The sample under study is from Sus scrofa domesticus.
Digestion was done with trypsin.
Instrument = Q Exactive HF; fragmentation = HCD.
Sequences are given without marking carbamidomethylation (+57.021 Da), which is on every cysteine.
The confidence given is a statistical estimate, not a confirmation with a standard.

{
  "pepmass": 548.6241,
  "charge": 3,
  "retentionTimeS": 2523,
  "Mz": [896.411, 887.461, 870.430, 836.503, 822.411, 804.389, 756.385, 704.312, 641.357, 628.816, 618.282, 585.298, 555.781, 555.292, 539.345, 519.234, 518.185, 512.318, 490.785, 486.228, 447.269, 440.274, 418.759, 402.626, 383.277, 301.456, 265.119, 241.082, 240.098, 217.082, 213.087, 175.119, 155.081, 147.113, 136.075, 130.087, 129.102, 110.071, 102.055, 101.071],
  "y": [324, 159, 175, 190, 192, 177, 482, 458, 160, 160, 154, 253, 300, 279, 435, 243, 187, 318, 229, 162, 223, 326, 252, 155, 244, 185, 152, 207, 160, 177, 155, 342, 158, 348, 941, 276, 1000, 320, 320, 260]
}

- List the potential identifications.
  RLLEEDNKEELQK, probability 0.99

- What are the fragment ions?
  imm. Q = 101.071, imm. E = 102.055, y1-H2O = 129.102, y1-NH3 = 130.087, y1 = 147.113, b3 = 383.277, b4 = 512.318, b9-NH3^2+ = 555.781, b10^2+ = 628.816, b5 = 641.357, b6 = 756.385, b7 = 870.430

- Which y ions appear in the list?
  y1.

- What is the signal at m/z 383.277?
  That peak, m/z 383.277, is b3: the first 3 residues (RLL), charge 1+.